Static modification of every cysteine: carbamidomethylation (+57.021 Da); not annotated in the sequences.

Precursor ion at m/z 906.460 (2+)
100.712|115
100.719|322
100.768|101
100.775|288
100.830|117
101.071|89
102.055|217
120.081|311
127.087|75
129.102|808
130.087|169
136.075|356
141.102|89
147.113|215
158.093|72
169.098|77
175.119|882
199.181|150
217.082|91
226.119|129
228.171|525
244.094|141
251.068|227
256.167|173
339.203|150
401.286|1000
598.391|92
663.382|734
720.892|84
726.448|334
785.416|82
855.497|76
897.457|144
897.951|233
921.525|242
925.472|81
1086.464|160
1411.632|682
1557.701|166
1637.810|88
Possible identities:
- [Acetyl]-AEEDNTVREPLDLIR, probability 0.99
PTMs: acetylation on the N-terminus
Formula: C76H126N22O29
Calculated mass: 1810.9061 Da
Cleavages seen: 7 of 14
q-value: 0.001
Protein: Sm domain-containing protein (D9Q98_004711, A0A9D4TRI0)
Residues: 2-16
Protein's organism: Chlorella vulgaris
Order not shown by the fragments: A1-E2, N5-R8, P10-D12
Peak labels:
immonium E	102.055
y1-NH3+	158.093
y1+	175.119
y3+	401.286
y11++	663.382
y12++	720.892
y6+	726.448
y13++	785.416
y7+	855.497
precursor-H2O++	897.457
precursor-NH3++	897.951
b9+	1086.464
b12+	1411.632
b14+	1637.810

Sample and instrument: The sample comes from Chlorella vulgaris. Sample conditions: material: whole cells; treatment: spark discharge; extract: pellet; time: directly processed. The peptides result from digestion with trypsin. Which instrument and fragmentation? Q Exactive and HCD.